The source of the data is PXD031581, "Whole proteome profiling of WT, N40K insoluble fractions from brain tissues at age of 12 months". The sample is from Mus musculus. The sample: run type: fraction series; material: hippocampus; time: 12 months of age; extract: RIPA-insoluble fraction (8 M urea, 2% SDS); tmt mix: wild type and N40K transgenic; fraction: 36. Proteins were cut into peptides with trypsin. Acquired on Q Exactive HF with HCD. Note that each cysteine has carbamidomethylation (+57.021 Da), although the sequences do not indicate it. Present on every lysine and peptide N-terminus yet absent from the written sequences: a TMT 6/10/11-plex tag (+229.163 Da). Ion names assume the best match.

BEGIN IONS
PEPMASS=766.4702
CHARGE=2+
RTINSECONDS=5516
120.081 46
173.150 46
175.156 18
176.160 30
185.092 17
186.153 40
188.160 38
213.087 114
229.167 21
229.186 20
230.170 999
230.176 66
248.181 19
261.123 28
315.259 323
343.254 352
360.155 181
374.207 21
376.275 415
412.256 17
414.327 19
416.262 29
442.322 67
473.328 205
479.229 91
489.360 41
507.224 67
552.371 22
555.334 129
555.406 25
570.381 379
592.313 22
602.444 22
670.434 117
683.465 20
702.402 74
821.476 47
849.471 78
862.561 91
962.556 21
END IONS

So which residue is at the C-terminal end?
Lysine (K).

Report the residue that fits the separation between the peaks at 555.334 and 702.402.
The gap amounts to 147.068; the matching residue is phenylalanine (F) at residue mass 147.068.

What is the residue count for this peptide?
It has 9 residues.

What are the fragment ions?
{"F immonium": 120.081, "internal PD-CO": 185.092, "internal PD": 213.087, "whole tag": 230.170, "a1": 315.259, "b1": 343.254, "internal PDF": 360.155, "y1": 376.275, "y2": 473.328, "internal PDFF": 507.224, "y3-H2O": 552.371, "b3": 555.334, "y3": 570.381, "y4": 683.465, "b4": 702.402, "a5": 821.476, "b5": 849.471, "b6": 962.556}

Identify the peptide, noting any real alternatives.
IPDFFIPPK, probability 99%

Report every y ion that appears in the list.
y1, y2, y3 and y4.

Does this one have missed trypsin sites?
No.